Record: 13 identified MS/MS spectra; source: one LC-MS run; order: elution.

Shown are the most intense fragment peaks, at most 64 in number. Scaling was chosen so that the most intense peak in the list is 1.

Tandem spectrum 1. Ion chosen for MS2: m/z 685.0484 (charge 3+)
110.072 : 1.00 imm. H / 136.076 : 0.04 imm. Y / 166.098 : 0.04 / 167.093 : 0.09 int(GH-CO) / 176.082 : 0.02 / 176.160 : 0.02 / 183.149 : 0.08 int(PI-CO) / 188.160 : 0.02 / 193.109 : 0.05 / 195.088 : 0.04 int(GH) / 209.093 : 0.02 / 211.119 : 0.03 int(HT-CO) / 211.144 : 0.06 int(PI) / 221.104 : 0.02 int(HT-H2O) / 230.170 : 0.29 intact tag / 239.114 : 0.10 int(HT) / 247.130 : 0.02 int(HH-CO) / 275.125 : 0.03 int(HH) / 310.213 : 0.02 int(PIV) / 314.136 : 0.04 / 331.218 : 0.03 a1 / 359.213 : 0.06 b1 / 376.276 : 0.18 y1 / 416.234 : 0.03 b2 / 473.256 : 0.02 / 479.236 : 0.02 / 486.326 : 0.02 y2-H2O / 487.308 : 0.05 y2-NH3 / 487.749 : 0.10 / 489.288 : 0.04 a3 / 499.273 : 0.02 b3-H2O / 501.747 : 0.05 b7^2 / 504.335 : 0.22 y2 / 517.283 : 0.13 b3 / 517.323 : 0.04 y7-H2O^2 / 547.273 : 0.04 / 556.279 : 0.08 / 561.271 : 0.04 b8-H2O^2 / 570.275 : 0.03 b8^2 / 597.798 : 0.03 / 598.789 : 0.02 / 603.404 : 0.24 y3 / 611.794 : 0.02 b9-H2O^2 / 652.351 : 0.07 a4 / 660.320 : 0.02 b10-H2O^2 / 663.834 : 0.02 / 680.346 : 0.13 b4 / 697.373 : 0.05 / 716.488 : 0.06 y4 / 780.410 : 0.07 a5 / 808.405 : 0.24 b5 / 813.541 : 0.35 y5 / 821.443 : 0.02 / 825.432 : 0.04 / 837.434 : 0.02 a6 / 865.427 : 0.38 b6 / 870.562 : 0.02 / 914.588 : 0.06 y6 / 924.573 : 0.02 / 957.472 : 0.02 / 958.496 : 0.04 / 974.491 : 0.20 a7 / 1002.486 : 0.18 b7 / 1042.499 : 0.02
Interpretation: [+229.1629]-EGTYQGHHTPIVQK[+229.1629]
Conf.: confident, 99%
Other contenders: none in contention
Monoisotopic mass: 2052.1158 Da

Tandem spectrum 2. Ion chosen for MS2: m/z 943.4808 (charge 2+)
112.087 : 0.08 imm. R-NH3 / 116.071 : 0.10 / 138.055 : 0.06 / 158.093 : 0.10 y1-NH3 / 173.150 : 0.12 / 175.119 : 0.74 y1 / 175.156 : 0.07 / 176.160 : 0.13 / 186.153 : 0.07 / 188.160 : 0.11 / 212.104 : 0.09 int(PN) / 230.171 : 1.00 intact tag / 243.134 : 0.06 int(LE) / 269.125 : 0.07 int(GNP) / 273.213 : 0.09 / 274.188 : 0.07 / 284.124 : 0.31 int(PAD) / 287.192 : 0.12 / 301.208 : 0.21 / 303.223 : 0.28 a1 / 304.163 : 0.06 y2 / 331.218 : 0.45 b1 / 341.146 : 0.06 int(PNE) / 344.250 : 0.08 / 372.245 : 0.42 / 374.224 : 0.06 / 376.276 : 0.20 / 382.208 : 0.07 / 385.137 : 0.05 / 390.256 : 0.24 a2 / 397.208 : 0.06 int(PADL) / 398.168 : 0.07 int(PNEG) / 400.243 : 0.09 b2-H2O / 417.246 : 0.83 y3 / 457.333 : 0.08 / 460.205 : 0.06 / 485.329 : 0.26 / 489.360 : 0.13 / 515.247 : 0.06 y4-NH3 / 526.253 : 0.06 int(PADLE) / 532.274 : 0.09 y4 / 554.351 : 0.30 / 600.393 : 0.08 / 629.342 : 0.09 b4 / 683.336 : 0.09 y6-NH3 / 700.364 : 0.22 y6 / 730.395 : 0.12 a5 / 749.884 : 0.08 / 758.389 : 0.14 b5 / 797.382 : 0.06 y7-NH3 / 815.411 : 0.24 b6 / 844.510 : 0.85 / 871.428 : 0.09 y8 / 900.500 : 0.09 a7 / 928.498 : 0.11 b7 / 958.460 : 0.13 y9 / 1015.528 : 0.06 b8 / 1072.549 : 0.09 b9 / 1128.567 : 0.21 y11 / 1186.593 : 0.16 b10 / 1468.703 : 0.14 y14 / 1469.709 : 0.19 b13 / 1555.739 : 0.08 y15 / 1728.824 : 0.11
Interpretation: [+229.1629]-TSPNEGLSGNPADLER
Conf.: confident, 99%
Other contenders: none in contention
Monoisotopic mass: 1884.9380 Da

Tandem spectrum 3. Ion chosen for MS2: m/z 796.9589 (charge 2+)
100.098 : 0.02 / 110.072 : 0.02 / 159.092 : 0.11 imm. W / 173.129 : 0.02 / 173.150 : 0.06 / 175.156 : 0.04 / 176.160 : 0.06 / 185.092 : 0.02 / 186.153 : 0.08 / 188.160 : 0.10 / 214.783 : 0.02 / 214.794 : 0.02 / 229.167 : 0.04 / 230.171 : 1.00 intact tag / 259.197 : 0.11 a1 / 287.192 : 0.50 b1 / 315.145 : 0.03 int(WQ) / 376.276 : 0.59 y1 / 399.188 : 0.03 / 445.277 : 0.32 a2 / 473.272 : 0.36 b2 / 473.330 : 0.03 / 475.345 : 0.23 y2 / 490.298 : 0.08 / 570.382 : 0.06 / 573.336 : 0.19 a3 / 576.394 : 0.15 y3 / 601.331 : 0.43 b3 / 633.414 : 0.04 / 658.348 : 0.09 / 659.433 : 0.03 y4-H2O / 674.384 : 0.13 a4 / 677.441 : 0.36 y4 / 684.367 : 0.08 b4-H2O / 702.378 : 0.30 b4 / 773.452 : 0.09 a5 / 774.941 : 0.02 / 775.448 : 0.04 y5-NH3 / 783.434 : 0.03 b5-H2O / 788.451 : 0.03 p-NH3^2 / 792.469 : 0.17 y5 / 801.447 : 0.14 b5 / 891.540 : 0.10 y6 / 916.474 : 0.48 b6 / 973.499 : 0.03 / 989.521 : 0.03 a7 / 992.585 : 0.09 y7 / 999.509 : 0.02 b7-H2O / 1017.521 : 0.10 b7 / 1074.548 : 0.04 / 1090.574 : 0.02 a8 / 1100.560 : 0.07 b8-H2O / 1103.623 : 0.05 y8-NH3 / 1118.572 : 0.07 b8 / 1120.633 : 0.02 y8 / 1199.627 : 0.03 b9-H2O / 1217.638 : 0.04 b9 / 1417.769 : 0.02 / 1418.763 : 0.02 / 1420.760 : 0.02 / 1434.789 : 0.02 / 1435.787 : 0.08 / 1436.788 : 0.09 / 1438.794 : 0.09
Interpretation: [+229.1629]-GWQTVDTTVK[+229.1629]
Conf.: confident, 99%
Other contenders: none in contention
Monoisotopic mass: 1591.8976 Da

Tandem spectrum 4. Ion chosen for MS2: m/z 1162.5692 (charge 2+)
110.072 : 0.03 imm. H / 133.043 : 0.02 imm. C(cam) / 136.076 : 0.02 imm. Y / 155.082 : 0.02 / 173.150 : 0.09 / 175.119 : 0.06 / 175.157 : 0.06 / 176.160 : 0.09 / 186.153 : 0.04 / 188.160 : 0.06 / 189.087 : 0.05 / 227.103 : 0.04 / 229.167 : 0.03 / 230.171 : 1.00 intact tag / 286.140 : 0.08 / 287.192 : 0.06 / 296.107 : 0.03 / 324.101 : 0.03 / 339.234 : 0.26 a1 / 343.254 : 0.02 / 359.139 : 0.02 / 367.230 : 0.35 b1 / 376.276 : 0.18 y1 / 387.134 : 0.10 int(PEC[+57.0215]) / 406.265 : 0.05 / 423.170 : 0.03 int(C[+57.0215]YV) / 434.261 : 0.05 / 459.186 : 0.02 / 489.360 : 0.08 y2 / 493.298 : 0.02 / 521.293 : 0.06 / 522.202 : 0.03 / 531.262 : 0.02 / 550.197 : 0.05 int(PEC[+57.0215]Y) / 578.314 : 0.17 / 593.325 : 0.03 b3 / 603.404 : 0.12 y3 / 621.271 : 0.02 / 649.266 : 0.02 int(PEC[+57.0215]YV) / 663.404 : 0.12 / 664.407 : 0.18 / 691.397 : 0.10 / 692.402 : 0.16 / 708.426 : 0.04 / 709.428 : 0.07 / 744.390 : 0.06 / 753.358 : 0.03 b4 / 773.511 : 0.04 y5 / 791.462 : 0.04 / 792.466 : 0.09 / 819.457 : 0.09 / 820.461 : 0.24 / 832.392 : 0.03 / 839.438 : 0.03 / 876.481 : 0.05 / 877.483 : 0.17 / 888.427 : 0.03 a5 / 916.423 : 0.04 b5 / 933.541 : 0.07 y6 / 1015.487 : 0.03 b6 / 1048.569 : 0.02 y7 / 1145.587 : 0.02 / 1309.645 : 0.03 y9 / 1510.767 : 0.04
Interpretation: [+229.1629]-HPEC[+57.0215]YVC[+57.0215]TDC[+57.0215]GINLK[+229.1629]
Conf.: confident, 99%
Other contenders: none in contention
Monoisotopic mass: 2323.1165 Da

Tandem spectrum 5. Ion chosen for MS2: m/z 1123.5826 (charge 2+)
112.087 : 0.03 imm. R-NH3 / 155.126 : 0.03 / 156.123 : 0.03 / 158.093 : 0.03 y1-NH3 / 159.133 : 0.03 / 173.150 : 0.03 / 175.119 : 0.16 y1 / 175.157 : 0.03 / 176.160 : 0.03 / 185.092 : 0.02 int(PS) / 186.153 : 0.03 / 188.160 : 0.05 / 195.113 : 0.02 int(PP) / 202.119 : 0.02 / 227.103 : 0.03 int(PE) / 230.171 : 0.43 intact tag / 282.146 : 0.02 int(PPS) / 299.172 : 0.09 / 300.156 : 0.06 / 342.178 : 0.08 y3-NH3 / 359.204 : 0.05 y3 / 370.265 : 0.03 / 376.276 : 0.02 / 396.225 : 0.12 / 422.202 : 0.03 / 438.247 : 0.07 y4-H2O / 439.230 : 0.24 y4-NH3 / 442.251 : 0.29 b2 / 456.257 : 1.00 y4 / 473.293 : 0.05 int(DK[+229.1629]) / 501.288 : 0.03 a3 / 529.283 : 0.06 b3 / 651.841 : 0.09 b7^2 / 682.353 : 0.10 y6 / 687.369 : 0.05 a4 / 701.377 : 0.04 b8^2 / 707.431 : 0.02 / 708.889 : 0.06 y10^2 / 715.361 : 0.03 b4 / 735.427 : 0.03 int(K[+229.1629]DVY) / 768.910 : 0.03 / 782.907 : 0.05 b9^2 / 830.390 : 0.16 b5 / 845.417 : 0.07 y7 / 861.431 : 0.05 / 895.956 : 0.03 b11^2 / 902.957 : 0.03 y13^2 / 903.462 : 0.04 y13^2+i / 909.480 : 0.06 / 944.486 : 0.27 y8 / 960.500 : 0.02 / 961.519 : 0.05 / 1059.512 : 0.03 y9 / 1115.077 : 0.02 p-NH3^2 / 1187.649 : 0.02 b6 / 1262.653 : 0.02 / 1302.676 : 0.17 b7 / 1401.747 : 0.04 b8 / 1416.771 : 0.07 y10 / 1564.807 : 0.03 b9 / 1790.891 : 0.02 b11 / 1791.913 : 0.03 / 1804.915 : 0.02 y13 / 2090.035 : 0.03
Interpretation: [+229.1629]-PDSWDK[+229.1629]DVYPEPPSR
Conf.: confident, 99%
Other contenders: none in contention
Monoisotopic mass: 2245.1421 Da

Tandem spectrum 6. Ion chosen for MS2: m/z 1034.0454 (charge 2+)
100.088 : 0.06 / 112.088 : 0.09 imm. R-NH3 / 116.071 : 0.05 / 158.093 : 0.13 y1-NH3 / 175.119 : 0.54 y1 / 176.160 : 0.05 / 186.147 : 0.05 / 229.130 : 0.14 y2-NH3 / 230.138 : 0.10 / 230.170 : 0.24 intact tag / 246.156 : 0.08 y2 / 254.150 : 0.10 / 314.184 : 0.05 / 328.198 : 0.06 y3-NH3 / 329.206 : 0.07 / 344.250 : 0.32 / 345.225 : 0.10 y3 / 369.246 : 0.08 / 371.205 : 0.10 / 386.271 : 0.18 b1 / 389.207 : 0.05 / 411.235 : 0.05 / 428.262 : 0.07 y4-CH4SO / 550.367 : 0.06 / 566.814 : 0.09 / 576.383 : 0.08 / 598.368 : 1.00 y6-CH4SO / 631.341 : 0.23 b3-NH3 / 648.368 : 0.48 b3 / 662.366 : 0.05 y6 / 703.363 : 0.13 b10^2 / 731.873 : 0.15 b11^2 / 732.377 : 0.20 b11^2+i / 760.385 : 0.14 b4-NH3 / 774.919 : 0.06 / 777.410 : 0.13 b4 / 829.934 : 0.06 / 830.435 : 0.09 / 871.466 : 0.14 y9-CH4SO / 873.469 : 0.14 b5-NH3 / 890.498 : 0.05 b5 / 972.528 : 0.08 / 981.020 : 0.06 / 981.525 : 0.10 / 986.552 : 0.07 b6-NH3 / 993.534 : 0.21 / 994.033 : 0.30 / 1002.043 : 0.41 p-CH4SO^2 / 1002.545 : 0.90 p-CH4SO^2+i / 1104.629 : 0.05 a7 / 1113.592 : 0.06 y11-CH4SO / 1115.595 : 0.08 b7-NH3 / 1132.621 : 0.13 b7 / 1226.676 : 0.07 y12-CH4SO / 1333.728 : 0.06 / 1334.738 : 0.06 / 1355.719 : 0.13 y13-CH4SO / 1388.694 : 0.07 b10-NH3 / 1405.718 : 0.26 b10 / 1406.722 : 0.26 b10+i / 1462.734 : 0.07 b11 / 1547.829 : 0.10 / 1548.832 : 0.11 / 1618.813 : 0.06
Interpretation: [+229.1629]-RFDEILEASDGIM[+15.9949]VAR
Conf.: confident, 99%
Other contenders: none in contention
Monoisotopic mass: 2066.0669 Da

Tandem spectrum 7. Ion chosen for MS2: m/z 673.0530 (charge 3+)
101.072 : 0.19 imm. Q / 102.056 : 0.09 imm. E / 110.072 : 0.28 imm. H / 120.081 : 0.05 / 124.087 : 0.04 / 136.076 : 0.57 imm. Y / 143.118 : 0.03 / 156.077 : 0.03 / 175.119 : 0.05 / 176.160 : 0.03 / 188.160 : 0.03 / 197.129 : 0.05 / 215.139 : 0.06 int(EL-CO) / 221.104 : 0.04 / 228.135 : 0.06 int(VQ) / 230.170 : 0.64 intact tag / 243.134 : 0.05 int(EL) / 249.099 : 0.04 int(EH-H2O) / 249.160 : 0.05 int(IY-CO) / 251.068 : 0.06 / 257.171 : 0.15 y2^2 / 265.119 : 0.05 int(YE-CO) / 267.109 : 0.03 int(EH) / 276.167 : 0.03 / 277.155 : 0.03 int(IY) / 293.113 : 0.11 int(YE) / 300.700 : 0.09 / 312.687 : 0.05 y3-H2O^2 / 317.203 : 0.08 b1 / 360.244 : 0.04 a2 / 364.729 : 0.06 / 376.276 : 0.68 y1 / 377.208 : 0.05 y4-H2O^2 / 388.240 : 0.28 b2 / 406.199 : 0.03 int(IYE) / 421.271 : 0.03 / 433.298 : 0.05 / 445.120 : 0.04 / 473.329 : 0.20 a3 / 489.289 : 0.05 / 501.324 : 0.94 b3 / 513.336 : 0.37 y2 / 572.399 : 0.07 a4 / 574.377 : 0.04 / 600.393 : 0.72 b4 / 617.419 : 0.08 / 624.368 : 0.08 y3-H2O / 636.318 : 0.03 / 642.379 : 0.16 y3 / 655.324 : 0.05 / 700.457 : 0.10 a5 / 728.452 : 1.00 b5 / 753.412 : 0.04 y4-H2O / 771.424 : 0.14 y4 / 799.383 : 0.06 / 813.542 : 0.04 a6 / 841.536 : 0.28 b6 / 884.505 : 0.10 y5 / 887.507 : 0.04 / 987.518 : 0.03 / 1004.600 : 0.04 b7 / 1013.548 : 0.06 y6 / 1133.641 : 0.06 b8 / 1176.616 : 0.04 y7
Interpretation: [+229.1629]-SALVQIYELEEHK[+229.1629]
Conf.: confident, 99%
Other contenders: none in contention
Monoisotopic mass: 2016.1297 Da

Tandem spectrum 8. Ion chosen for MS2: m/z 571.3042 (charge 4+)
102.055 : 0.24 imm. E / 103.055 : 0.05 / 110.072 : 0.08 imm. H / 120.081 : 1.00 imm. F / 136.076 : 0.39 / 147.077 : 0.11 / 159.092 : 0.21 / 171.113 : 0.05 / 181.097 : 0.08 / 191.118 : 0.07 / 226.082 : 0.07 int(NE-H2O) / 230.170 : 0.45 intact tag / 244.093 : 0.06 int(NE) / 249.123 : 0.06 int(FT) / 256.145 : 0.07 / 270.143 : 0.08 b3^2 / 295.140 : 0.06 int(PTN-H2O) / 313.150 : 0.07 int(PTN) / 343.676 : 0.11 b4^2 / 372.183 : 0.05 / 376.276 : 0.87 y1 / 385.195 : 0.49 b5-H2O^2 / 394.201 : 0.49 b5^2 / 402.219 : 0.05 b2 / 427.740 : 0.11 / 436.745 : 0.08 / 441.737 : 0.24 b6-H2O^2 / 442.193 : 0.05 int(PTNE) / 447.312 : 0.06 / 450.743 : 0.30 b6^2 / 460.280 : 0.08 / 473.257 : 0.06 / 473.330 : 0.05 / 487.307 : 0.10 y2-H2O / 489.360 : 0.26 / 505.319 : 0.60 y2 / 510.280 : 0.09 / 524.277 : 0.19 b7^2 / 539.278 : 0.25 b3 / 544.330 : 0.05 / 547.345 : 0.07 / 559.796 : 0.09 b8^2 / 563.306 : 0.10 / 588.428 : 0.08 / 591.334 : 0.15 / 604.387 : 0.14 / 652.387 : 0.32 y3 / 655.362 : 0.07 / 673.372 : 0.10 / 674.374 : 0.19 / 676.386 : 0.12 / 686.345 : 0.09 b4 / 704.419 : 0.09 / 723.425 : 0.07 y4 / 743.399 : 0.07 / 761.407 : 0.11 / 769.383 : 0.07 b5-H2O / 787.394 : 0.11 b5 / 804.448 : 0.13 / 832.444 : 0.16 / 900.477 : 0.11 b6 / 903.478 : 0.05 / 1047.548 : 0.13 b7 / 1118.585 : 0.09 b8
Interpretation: [+229.1629]-DGHFTLFAPTNEAFEK[+229.1629]
Conf.: confident, 99%
Other contenders: none in contention
Monoisotopic mass: 2281.1785 Da
Looks chimeric with: [+229.1629]-MVVDSAYEVIK[+229.1629], 3+, precursor 571.33. Ions: 460.280 b2; 489.360 y2; 588.428 y3; 674.374 b4; 761.407 b5; 832.444 b6

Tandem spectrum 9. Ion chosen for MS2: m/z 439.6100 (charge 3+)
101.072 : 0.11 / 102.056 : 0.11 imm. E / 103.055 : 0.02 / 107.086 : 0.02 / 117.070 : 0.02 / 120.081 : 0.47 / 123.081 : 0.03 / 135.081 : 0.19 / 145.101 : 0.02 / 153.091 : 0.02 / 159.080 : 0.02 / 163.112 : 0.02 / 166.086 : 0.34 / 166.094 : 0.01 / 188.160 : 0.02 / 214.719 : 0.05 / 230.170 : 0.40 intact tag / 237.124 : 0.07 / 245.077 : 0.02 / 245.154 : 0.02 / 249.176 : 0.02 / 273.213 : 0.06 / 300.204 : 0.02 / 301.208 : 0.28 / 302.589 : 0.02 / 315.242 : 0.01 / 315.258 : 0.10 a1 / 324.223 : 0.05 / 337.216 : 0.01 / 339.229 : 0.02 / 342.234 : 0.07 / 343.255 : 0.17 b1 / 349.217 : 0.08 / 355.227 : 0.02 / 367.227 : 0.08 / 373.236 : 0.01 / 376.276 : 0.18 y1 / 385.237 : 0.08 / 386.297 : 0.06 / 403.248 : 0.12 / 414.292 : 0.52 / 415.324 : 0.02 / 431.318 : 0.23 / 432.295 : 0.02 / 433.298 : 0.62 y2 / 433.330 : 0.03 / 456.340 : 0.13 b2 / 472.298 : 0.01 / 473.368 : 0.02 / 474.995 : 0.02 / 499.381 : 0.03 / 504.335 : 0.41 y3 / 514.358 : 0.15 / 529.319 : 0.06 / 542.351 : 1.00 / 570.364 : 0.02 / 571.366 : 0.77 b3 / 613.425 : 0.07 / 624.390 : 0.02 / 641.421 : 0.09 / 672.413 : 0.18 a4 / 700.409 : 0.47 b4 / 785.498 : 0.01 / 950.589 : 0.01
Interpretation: [+229.1629]-LLDELAGK[+229.1629]
Conf.: fairly confident, 90%
Other contenders: none in contention
Monoisotopic mass: 1315.8117 Da

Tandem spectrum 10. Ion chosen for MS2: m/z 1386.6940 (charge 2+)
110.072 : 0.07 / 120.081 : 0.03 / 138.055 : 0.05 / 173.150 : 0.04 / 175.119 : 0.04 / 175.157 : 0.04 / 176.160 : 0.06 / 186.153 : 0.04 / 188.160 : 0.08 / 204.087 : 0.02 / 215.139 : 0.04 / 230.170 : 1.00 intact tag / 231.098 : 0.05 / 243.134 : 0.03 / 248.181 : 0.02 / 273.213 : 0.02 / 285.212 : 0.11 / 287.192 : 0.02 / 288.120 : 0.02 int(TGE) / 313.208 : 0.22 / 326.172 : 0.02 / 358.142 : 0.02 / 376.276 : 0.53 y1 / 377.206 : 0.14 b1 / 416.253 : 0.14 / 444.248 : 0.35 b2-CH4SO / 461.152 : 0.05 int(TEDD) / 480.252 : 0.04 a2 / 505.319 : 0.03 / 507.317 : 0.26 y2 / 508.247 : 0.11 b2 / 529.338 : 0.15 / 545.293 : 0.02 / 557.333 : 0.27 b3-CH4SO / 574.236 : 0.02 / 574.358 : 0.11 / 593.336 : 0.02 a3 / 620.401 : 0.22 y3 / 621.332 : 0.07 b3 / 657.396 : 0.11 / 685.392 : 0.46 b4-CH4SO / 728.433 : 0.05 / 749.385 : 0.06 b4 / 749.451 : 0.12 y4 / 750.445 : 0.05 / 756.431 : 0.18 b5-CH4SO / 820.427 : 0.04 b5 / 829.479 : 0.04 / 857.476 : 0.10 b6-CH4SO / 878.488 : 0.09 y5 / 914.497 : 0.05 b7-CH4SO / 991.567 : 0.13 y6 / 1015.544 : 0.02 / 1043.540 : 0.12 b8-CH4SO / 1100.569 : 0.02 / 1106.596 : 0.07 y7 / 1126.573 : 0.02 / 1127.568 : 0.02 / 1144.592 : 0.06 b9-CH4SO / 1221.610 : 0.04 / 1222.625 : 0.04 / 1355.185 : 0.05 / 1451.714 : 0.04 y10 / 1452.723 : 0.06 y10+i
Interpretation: [+229.1629]-M[+15.9949]MLQATGETITEDDIEELMK[+229.1629]
Conf.: confident, 98%
Other contenders: none in contention
Monoisotopic mass: 2771.3685 Da

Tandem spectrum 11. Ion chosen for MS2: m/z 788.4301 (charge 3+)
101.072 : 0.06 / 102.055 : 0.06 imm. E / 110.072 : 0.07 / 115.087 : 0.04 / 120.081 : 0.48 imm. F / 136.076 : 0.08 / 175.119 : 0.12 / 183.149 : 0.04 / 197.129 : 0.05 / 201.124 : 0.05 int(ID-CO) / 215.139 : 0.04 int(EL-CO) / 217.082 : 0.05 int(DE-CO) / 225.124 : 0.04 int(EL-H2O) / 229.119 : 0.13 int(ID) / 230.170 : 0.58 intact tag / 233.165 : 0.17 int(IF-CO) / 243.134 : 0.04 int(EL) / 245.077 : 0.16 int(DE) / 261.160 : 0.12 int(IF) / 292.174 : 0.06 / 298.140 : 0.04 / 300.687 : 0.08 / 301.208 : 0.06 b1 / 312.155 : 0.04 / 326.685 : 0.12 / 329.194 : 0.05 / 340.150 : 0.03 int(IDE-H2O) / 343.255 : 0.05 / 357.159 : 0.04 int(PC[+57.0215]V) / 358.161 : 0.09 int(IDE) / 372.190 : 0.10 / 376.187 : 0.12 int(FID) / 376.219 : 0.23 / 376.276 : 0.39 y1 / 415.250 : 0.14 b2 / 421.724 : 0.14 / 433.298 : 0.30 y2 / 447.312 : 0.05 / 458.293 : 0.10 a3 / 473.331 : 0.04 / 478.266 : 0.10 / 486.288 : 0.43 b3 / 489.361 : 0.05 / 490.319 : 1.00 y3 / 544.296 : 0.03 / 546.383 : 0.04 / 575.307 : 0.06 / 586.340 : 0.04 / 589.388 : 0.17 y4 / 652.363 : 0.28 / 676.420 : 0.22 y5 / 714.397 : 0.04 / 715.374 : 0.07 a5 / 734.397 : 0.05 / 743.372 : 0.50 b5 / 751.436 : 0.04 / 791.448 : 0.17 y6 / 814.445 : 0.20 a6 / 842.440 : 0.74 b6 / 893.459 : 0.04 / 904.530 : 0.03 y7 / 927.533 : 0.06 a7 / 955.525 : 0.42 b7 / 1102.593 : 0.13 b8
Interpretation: [+229.1629]-ANAPC[+57.0215]VIFIDELDSVGGK[+229.1629]
Conf.: confident, 99%
Other contenders: none in contention
Monoisotopic mass: 2362.2608 Da

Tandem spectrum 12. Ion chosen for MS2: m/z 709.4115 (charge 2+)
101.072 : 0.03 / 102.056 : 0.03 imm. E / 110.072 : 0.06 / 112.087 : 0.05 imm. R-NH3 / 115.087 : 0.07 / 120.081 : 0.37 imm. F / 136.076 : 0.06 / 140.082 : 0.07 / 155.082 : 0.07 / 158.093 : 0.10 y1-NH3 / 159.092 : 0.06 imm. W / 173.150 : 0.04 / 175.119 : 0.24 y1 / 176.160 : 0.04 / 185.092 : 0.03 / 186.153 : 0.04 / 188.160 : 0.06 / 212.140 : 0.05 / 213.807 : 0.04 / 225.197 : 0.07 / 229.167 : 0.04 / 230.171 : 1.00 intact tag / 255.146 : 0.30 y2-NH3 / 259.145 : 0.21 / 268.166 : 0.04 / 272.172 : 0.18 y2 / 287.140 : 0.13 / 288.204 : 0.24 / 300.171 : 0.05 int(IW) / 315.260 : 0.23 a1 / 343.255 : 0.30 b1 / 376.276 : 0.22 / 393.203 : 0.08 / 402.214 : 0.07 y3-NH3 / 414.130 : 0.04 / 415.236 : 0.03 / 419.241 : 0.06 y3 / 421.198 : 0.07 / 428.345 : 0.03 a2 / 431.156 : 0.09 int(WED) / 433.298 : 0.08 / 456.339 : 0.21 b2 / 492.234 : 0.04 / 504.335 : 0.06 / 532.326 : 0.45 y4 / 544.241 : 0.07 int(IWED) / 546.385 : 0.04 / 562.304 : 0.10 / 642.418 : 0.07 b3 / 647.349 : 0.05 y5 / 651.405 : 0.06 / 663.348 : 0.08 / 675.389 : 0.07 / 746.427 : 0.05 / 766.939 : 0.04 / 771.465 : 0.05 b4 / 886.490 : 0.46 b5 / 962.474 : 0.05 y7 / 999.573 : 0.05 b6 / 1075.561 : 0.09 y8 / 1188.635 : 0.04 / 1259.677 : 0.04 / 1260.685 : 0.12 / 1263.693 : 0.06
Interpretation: [+229.1629]-IIWEDIFPR
Conf.: confident, 99%
Other contenders: none in contention
Monoisotopic mass: 1416.7968 Da

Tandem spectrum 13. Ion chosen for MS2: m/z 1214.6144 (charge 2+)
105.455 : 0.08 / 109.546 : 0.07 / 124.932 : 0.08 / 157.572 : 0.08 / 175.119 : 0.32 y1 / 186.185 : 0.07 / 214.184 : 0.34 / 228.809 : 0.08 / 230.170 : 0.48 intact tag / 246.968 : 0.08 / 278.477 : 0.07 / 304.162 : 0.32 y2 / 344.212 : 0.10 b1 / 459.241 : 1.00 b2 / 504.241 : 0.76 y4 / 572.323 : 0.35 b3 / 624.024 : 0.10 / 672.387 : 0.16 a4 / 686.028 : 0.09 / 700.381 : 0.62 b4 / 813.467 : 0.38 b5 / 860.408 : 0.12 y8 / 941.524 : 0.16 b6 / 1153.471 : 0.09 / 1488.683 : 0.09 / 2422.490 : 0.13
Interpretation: [+229.1629]-NDLQLQVQAEAEGLADAEER
Conf.: confident, 99%
Other contenders: none in contention
Monoisotopic mass: 2427.2081 Da

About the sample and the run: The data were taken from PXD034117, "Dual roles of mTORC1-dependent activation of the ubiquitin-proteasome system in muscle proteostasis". Material from Mus musculus was analysed. Proteomics of mouse muscle with chronic mTORC1 stimulation through muscle-specific Tsc1 deletion, with or without PKB/Akt stimulation, compared with controls. The study tests how mTORC1 drives ubiquitin-proteasome system stimulation and muscle atrophy. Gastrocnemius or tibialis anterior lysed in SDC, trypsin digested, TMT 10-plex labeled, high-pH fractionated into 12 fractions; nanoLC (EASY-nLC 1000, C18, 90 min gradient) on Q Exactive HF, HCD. Sample conditions: material: skeletal muscle. Protein cleavage by trypsin. The measurements were made on Q Exactive HF.